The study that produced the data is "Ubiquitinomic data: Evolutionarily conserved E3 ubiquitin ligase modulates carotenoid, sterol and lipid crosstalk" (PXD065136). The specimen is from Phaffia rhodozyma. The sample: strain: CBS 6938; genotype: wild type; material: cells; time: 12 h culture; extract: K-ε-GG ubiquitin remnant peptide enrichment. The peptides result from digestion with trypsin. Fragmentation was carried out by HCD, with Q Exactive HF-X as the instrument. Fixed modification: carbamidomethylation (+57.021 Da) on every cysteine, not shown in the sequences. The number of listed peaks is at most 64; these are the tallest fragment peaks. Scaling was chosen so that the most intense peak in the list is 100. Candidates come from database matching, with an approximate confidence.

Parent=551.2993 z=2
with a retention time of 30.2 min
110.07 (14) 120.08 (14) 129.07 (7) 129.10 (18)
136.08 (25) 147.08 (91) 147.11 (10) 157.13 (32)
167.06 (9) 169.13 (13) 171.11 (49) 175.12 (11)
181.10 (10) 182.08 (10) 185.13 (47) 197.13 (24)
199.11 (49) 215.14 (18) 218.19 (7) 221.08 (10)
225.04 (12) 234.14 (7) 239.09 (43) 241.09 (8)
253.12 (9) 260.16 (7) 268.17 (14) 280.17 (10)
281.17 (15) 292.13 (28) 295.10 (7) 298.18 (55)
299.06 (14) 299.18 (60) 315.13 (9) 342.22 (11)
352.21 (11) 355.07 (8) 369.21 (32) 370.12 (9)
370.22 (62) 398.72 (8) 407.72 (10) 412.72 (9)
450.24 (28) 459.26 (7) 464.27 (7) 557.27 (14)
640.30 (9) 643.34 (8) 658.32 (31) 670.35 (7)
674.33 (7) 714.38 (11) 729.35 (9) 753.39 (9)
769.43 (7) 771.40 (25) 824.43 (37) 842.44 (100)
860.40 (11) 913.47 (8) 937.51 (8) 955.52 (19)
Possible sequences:
1) LATK[GG]DAGAIAG 99%
Modifications: a diglycine remnant of ubiquitin on K4 | Elemental formula: C46H80N14O17 | Precursor mass error: +1.3 ppm | Intensity explained: 34% | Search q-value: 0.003 | Protein match: non-chaperonin molecular chaperone ATPase (A0A0F7ST05) | Location: 160-170 | Peptide ends: one end was not made by the enzyme
Identified fragments: 147.08 is y2, 260.16 is y3, 459.26 is y6, 185.13 is b2, 643.34 is b5, 714.38 is b6, 771.40 is b7, 842.44 is b8, 955.52 is b9, 129.07 is y2-H2O, 268.17 is b3-H2O, 753.39 is b7-H2O, 824.43 is b8-H2O, 412.72 is b8-H2O²⁺, 937.51 is b9-H2O, 157.13 is a2, 315.13 is internal DAGA